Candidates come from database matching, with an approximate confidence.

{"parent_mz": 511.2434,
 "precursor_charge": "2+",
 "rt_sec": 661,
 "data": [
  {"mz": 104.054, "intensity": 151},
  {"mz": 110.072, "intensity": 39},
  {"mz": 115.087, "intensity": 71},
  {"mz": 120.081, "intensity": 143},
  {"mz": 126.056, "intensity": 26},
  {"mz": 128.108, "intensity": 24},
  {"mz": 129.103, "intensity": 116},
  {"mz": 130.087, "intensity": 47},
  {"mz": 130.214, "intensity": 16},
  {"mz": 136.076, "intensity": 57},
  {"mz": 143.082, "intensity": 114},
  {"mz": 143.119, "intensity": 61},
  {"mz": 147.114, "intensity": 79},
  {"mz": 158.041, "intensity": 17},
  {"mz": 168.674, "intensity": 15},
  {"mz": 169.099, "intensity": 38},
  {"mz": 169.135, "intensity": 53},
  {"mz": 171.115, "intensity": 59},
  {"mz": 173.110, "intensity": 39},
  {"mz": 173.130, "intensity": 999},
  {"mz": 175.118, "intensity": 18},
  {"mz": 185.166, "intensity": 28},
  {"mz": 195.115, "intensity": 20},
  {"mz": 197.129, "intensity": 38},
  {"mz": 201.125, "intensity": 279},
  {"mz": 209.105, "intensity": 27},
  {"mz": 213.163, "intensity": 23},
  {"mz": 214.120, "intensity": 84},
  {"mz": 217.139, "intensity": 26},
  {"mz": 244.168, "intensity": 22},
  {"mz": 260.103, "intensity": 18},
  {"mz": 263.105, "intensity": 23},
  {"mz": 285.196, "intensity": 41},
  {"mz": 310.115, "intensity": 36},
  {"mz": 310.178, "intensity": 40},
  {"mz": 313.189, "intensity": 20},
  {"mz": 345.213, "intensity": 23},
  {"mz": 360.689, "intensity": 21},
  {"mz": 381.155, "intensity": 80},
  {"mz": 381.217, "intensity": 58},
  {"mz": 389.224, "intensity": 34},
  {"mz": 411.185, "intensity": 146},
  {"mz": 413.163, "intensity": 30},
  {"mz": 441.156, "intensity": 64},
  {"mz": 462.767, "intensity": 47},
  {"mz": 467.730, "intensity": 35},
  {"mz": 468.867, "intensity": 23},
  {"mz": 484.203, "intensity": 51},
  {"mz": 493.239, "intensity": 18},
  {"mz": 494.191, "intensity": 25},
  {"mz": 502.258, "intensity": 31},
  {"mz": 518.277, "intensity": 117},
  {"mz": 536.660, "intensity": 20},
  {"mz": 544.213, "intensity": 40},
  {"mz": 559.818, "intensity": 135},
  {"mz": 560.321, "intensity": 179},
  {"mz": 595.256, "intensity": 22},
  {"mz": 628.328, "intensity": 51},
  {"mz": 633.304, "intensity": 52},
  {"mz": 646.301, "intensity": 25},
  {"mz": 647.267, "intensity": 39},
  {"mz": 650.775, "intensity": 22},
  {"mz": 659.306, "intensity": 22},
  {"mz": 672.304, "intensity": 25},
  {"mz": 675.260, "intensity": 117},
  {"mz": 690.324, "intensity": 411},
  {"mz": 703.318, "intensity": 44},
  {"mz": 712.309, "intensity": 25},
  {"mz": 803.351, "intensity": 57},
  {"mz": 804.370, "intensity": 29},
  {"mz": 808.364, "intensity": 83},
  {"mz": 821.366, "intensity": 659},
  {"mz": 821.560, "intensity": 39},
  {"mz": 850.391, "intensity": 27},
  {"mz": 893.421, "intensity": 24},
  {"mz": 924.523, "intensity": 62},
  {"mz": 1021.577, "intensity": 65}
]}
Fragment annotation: 104.054 imm. M, 110.072 imm. H, 129.103 y1-H2O, 130.087 y1-NH3, 136.076 imm. Y, 147.114 y1, 173.130 a2, 201.125 b2, 209.105 int HA, 310.115 int GDH, 310.178 y2, 381.155 int GDHA, 381.217 y3, 411.185 y7++, 441.156 int MGDH, 467.730 y8++, 518.277 y4, 633.304 y5, 690.324 y6, 712.309 b7, 803.351 y7-H2O, 821.366 y7
Proposed sequence: SLMGDHAYK
Confidence: 0.99
Modified residues: none
Elemental formula: C44H68N12O14S
Calculated mass: 1020.4699 Da
Bond coverage: 8 of 8
Protein match: 3-oxoacyl-[acyl-carrier-protein] synthase 2 (fabF, A0A4P6HHG3)
Position in protein: 321-329
Precursor neutral mass: 1020.472 Da
Probably mixed in: AAAVVPPPAKPADTPK/3 at m/z 510.63, with 143.082 b2, 214.120 b3, 244.168 y2, 313.189 b4, 345.213 y3, 924.523 y9, 1021.577 y10

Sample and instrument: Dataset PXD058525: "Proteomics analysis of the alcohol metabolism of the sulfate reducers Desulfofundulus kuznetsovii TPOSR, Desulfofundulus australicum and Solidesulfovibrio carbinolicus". Sample details: material: cells; genotype: wild type; treatment: electron donor: ethanol; dose: 20 mM; medium: sulfate basal medium with cobalt and vitamin B12; time: mid-exponential phase. The sample was digested using trypsin. Setup: Orbitrap Exploris 480, HCD.